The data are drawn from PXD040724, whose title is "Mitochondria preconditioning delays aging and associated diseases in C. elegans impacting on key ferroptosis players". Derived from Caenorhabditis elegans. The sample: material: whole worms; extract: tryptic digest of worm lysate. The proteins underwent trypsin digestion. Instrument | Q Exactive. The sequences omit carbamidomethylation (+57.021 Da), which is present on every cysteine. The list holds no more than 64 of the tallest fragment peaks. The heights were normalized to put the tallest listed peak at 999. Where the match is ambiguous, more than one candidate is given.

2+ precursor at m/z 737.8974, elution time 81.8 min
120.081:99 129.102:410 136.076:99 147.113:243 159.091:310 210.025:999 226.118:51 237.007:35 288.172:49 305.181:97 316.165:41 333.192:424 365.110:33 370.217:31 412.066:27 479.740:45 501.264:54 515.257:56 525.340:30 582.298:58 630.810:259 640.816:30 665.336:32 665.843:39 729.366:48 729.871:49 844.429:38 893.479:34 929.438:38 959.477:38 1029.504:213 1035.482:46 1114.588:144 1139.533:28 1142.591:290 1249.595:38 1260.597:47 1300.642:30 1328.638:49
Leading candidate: NVRPDYVNAIWK
Posterior probability: 99%
PTMs: none | Calculated mass: 1473.7728 Da | Intensity explained: 49% | Cleavages seen: 7 of 11 | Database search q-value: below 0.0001
Ion assignments:
120.081 99 ?
129.102 410 y1-H2O
136.076 99 Y immonium
147.113 243 y1
159.091 310 W immonium
210.025 999 ?
226.118 51 ?
237.007 35 ?
288.172 49 ?
305.181 97 ?
316.165 41 y2-NH3
333.192 424 y2
365.110 33 ?
370.217 31 b3
412.066 27 ?
479.740 45 b8 2+
501.264 54 ?
515.257 56 b9 2+
525.340 30 ?
582.298 58 b5
630.810 259 ?
640.816 30 ?
665.336 32 ?
665.843 39 ?
729.366 48 ?
729.871 49 ?
844.429 38 b7
893.479 34 y7
929.438 38 ?
959.477 38 ?
1029.504 213 b9
1035.482 46 ?
1114.588 144 ?
1139.533 28 ?
1142.591 290 b10
1249.595 38 ?
1260.597 47 ?
1300.642 30 ?
1328.638 49 ?